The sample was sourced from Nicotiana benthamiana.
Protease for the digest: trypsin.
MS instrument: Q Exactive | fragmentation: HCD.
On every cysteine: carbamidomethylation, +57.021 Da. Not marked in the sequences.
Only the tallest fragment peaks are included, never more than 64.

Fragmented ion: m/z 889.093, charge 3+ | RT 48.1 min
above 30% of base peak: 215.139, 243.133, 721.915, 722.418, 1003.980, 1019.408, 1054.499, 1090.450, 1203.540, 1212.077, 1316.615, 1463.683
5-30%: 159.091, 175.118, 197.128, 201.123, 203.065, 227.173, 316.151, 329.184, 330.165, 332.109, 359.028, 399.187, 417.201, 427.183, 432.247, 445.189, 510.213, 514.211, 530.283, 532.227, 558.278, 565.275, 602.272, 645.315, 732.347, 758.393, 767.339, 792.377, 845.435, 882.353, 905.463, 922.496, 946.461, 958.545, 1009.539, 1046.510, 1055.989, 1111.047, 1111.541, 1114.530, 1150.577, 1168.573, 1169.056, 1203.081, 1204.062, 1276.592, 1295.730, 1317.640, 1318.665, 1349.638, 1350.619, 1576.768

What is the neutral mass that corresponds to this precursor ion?
Subtract 1.00728 from the m/z and multiply the result by 3: 2664.257 Da.

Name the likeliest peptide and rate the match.
LESDLTDSDLLFLLAHDSDEFNR (99%)

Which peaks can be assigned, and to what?
175.12  y1
565.28  y4
767.34  y6
882.35  y7
1019.41  y8
510.21  y8^2
1090.45  y9
1203.54  y10
602.27  y10^2
1316.62  y11
1463.68  y12
732.35  y12^2
1576.77  y13
845.44  y14^2
946.46  y16^2
1003.98  y17^2
1054.50  y18^2
1111.05  y19^2
1168.57  y20^2
1212.08  y21^2
1276.59  y22^2
243.13  b2
330.17  b3
445.19  b4
558.28  b5
1349.64  b12
1203.08  y21-18^2
427.18  b4-18
215.14  a2
530.28  a5
203.07  SD internal
227.17  LL internal
316.15  SDL internal
332.11  ESD internal

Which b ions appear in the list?
b2, b3, b4, b5 and b12.

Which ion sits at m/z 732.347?
The signal at m/z 732.347 is annotated y12^2: the last 12 residues (FLLAHDSDEFNR), charge 2+.

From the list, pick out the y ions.
y1, y4, y6, y7, y8, y9, y10, y11, y12, y13, y14, y16, y17, y18, y19, y20, y21 and y22.

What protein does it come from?
Puromycin-sensitive aminopeptidase (LOC104234223, A0A1U7X8T4, Nicotiana sylvestris), residues 651 to 673; number of other genes with the same peptide: 2.